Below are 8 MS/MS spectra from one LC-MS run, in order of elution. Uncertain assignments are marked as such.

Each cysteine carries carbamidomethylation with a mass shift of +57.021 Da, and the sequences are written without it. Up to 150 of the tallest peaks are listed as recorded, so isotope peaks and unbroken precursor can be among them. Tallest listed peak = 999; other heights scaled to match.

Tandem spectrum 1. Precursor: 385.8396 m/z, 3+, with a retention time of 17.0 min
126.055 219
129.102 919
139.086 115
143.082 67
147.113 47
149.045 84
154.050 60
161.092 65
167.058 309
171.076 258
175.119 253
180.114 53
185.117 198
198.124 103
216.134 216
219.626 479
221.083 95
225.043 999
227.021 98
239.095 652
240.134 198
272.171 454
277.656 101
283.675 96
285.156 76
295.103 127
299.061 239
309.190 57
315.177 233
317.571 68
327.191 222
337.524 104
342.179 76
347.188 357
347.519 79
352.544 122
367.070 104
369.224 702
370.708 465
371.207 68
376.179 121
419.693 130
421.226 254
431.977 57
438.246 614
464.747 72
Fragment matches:
175.119,y1 +R
272.171,y2 +P
369.224,y3 +P
185.117,y3++
376.179,y6++ +SKS[Phospho]
419.693,y7++ +S
438.246,y4-H3PO4
219.626,y4-H3PO4++
283.675,y5-H3PO4++
327.191,y6-H3PO4++
370.708,y7-H3PO4++
421.226,y8-H3PO4++
464.747,y9-H3PO4++
371.207,y7-H3PO4++ isotope
Sequence: ESTSSKS[Phospho]PPR - secure
Neutral mass: 1154.497 Da

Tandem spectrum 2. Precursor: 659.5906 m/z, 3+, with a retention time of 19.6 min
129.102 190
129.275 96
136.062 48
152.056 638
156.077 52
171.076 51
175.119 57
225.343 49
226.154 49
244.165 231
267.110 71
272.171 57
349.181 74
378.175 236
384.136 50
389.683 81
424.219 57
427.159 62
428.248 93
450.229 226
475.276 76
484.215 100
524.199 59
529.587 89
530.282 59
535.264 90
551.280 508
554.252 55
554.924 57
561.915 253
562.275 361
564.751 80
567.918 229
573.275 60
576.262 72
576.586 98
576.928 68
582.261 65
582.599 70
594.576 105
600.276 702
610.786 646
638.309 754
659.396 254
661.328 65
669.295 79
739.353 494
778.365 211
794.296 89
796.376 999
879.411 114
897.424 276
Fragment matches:
175.119,y1 +R
349.181,y3 +SS
450.229,y4 +T
551.280,y5 +T
638.309,y6 +S
739.353,y7 +T
796.376,y8 +G
897.424,y9 +T
778.365,y8-H2O
389.683,y8-H2O++
879.411,y9-H2O
600.276,b6-H3PO4
384.136,b7-H3PO4++
Sequence: S[Phospho]RTGSES[Phospho]SQTGTSTTSSR - outside chance; else SRTGS[Phospho]ES[Phospho]SQTGTSTTSSR - outside chance; else S[Phospho]RTGSESS[Phospho]QTGTSTTSSR - outside chance; else SRTGS[Phospho]ESS[Phospho]QTGTSTTSSR - outside chance
The peaks do not settle the modification site.
Neutral mass: 1975.750 Da

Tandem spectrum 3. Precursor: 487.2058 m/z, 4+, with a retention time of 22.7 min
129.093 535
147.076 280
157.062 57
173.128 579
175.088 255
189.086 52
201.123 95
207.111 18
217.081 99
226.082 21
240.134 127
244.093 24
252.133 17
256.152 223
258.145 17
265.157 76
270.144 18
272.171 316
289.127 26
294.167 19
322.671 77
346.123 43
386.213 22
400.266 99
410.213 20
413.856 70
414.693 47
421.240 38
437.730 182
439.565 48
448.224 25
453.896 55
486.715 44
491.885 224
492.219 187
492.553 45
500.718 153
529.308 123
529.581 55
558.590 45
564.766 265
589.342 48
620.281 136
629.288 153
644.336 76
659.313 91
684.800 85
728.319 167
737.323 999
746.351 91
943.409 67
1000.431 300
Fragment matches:
272.171,y2 +PR
400.266,y3 +K
529.308,y4 +E
265.157,y4++
644.336,y5 +D
322.671,y5++
256.152,y4-H2O++
414.693,y7-H3PO4++
943.409,y8-H3PO4
1000.431,y9-H3PO4
500.718,y9-H3PO4++
564.766,y10-H3PO4++
629.288,y11-H3PO4++
737.323,y13-H3PO4++
157.062,b2-H2O
244.093,b3-H2O
147.076,a2
173.128,int SI-CO
189.086,int SE-CO
201.123,int SI
217.081,int SE
240.134,int EK-H2O
258.145,int EK
346.123,int SEE
Sequence: SSSISEEKGDS[Phospho]DDEKPR - secure
Neutral mass: 1944.794 Da

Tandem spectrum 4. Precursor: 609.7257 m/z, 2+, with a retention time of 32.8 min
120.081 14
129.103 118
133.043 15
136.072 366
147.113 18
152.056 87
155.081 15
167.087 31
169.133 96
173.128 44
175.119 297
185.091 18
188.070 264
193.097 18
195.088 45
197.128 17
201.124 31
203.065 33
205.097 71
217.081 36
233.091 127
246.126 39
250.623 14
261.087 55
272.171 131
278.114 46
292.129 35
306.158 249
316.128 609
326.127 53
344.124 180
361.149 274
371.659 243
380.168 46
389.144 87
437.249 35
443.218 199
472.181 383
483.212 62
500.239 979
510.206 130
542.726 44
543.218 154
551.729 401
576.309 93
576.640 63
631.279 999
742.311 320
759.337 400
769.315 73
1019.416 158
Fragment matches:
175.119,y1 +R
306.158,y2 +M
443.218,y3 +H
500.239,y4 +G
250.623,y4++
631.279,y5 +M
759.337,y6 +Q
483.212,y4-NH3
742.311,y6-NH3
371.659,y6-NH3++
195.088,int GH
292.129,int YQ
326.127,int MGH
Sequence: ES[Phospho]YQMGHMR - favoured; else ESY[Phospho]QMGHMR - outside chance
The peaks do not settle the modification site.
Neutral mass: 1217.437 Da

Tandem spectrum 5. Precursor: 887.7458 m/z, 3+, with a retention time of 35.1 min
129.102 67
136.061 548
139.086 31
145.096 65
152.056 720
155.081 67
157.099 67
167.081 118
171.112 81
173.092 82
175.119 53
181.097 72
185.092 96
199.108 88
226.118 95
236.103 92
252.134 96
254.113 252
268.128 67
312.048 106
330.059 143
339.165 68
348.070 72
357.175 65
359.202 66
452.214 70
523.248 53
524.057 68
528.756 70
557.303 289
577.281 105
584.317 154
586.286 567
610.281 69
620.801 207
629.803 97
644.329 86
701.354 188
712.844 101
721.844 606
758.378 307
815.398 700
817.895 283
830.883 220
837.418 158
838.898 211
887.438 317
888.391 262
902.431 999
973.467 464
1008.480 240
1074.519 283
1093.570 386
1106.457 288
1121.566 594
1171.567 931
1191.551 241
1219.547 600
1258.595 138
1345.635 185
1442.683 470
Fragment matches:
175.119,y1 +R
359.202,y3 +SP
557.303,y5 +PT
644.329,y6 +S
701.354,y7 +G
758.378,y8 +G
815.398,y9 +G
902.431,y10 +S
973.467,y11 +A
1074.519,y12 +T
1171.567,y13 +P
586.286,y13++
1258.595,y14 +S
629.803,y14++
1345.635,y15 +S
1442.683,y16 +P
721.844,y16++
173.092,b2 +AT
584.317,b6
1106.457,b11
1219.547,b12 +I
610.281,b12++
528.756,y12-H2O++
577.281,y13-H2O++
620.801,y14-H2O++
712.844,y16-H2O++
155.081,b2-H2O
226.118,b3-H2O
837.418,b9-H3PO4
1008.480,b11-H3PO4
1121.566,b12-H3PO4
145.096,a2
1191.551,a12
167.081,int SP-H2O
171.112,int PT-CO
181.097,int PT-H2O
185.092,int SP
199.108,int PT
357.175,int TASP
Sequence: ATASPRPS[Phospho]SGNIPSSPTASGGGSPTSPR - uncertain; else ATASPRPSS[Phospho]GNIPSSPTASGGGSPTSPR - outside chance; else ATAS[Phospho]PRPSSGNIPSSPTASGGGSPTSPR - outside chance
The peaks do not settle the modification site.
Neutral mass: 2660.216 Da

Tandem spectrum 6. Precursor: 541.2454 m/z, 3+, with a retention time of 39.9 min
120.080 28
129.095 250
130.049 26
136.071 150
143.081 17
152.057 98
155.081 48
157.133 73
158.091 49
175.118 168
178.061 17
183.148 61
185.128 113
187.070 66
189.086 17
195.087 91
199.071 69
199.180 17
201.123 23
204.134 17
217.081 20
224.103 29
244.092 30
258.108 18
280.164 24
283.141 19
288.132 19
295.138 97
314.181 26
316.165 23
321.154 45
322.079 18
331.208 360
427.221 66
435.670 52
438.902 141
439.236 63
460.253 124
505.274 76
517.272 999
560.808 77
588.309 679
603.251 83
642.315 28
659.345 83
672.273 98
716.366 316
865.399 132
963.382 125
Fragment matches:
175.118,y1 +R
331.208,y3 +GV
460.253,y4 +E
517.272,y5 +G
588.309,y6 +A
659.345,y7 +A
716.366,y8 +G
603.251,b6
963.382,b10
158.091,y1-NH3
314.181,y3-NH3
642.315,y7-NH3
295.138,b4-H3PO4
505.274,b6-H3PO4
672.273,b7-H2O
865.399,b10-H3PO4
143.081,int AA
155.081,int PG
187.070,int EG
189.086,int SE-CO
199.071,int SE-H2O
201.123,int LS
217.081,int SE
244.092,int GEG
258.108,int EGA
322.079,int PGS[Phospho]
Sequence: APGS[Phospho]PLSSEGAAGEGVR - secure
Neutral mass: 1620.714 Da

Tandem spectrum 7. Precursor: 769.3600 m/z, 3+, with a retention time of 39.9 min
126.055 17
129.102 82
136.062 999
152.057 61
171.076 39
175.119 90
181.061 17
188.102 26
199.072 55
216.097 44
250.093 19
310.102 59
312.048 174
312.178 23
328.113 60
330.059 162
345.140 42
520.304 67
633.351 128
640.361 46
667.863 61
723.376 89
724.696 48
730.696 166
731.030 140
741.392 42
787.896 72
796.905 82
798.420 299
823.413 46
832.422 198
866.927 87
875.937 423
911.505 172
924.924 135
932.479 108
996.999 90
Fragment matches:
175.119,y1 +R
312.178,y2 +H
741.392,y6
798.420,y7 +G
911.505,y8 +L
520.304,y9++ +K
633.351,y11++ +PE
924.924,y16++
216.097,b2 +QS
345.140,b3 +E
667.863,y12-H3PO4++
796.905,y14-H3PO4++
832.422,y15-H3PO4++
875.937,y16-H3PO4++
932.479,y17-H3PO4++
996.999,y18-H3PO4++
199.072,b2-NH3
328.113,b3-NH3
188.102,a2
Sequence: QSELSAEES[Phospho]PEKLGTSQLHR - secure
Neutral mass: 2305.058 Da

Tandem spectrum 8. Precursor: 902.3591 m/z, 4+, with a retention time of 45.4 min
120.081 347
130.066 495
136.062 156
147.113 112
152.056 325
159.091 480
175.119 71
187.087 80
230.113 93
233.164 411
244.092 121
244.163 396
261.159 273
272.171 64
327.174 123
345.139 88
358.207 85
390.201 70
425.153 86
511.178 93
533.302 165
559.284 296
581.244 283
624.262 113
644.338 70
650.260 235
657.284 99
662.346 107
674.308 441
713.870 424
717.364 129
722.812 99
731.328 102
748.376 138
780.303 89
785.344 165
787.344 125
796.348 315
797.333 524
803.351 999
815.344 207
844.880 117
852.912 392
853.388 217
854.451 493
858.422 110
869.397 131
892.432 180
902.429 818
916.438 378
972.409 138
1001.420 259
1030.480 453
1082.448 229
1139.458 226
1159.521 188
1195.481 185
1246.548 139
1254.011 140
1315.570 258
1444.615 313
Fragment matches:
147.113,y1 +K
533.302,y5
662.346,y6 +E
892.432,y8 +TE
780.303,y13++
425.153,b3 +RS[Phospho]T
581.244,b5 +GV
815.344,b7 +SF
1001.420,b8 +W
644.338,y6-H2O
731.328,y13-H3PO4++
1082.448,y19-H3PO4++
327.174,b3-H3PO4
650.260,b6-H2O
717.364,b7-H3PO4
797.333,b7-H2O
787.344,a7
345.139,int TQD
120.081,imm F
159.091,imm W
Sequence: RS[Phospho]TGVSFWTQDSDENEQEQQS[Phospho]DTEEGSNKK - uncertain; else RST[Phospho]GVSFWTQDSDENEQEQQS[Phospho]DTEEGSNKK - outside chance; else RS[Phospho]TGVSFWTQDS[Phospho]DENEQEQQSDTEEGSNKK - outside chance
The peaks do not settle the modification site.
Neutral mass: 3605.407 Da

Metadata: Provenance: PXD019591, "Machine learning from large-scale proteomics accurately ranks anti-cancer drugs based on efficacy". The biological source of the sample is Homo sapiens. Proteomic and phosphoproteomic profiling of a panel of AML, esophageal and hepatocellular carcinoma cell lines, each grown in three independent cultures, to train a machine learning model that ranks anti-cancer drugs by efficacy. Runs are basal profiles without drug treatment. Recorded for this sample: material: cancer cell line. Peptides were generated by digestion with trypsin. Run on Q Exactive Plus.